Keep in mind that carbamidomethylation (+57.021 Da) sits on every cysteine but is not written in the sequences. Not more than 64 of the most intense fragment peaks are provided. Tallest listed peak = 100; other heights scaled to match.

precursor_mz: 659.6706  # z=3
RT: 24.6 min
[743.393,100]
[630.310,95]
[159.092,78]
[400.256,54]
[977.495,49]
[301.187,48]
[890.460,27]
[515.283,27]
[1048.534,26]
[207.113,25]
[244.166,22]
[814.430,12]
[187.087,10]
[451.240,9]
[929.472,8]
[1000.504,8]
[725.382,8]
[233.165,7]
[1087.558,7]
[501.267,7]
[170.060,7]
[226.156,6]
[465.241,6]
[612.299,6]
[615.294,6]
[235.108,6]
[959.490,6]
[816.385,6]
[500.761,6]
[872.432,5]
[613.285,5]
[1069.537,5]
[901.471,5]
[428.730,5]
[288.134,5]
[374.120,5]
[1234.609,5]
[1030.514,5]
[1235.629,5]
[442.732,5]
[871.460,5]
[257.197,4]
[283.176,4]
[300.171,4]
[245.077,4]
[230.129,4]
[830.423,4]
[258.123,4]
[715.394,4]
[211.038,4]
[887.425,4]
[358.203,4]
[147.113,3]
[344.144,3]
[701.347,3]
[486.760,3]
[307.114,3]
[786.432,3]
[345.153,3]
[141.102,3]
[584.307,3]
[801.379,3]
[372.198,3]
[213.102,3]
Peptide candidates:
1. KKEDELWASFLN[Deamidated]DVGPK 0.99
Mass error: +0.4 ppm; Protein match: Craniofacial development protein 1 (CFDP1, Q9UEE9); Location: 108-124; Organism: Homo sapiens
Marked peaks: 147.113 = y1 | 159.092 = imm. W | 207.113 = int. SF-CO | 226.156 = y2-H2O | 230.129 = int. WA-CO | 235.108 = int. SF | 244.166 = y2 | 245.077 = int. ED | 257.197 = b2 | 258.123 = int. WA | 283.176 = y3-H2O | 300.171 = int. LW | 301.187 = y3 | 344.144 = int. LN[Deamidated]D | 345.153 = int. WAS | 372.198 = b6(2+) | 374.120 = int. EDE | 400.256 = y4 | 465.241 = b7(2+) | 500.761 = b8(2+) | 501.267 = b4 | 515.283 = y5 | 612.299 = b5-H2O | 613.285 = b5-NH3 | 630.310 = b5 | 725.382 = b6-H2O | 743.393 = b6 | 890.460 = y8 | 929.472 = b7 | 959.490 = y9-H2O | 977.495 = y9 | 1000.504 = b8 | 1030.514 = y10-H2O | 1048.534 = y10 | 1069.537 = b9-H2O | 1234.609 = b10

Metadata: Sample organism: Homo sapiens. Sample details: method: trypsin digestion; ptm analysed: phosphorylation. Cleaved with trypsin. MS2 fragmentation method: HCD.